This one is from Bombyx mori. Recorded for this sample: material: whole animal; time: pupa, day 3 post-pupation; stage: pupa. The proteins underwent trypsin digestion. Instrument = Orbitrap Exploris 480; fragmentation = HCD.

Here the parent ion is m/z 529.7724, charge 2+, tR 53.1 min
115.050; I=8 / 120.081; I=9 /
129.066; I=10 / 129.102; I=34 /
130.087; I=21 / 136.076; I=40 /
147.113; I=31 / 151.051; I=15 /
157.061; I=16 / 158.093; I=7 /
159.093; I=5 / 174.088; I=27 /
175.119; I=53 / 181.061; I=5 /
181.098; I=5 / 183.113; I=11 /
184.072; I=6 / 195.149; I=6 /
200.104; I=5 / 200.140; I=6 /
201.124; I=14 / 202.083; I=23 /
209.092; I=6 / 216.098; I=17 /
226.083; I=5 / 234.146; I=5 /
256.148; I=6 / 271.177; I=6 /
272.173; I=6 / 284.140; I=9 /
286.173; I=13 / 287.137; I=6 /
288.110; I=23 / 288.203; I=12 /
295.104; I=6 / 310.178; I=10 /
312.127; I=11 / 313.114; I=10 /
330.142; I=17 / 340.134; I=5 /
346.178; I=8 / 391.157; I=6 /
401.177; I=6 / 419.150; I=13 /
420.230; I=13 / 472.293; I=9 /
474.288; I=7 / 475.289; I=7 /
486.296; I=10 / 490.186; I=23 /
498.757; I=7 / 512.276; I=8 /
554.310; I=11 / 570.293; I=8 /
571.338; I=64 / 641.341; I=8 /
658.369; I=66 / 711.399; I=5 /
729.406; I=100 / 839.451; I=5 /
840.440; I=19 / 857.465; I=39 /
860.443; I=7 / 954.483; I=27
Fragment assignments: {"y1-NH3": 158.093, "W immonium": 159.093, "a2": 174.088, "y1": 175.119, "b2-H2O": 184.072, "int(QA)": 200.104, "b2": 202.083, "int(SQ)": 216.098, "int(PW-CO)": 256.148, "y2-NH3": 271.177, "int(PW)": 284.140, "y4(2+)": 286.173, "int(SQA)": 287.137, "y2": 288.203, "b3-NH3": 313.114, "b3": 330.142, "b4": 401.177, "y7-H2O(2+)": 420.230, "y3": 474.288, "y4-NH3": 554.310, "y4": 571.338, "y5-NH3": 641.341, "y5": 658.369, "y6-H2O": 711.399, "y6": 729.406, "y7-H2O": 839.451, "y7-NH3": 840.440, "y7": 857.465}
Plausible peptides:
* NSQASPWLR (confidence 0.99)
Mods: none
Calculated mass: 1057.5305 Da
Precursor error: -0.2 ppm
Bond coverage: 7 of 8
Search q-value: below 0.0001
Protein: Phosphoribosylformylglycinamidine synthase (A0A8R1WNH8)
Protein positions: 1320-1328
Residues whose order the peaks leave open: N1-S2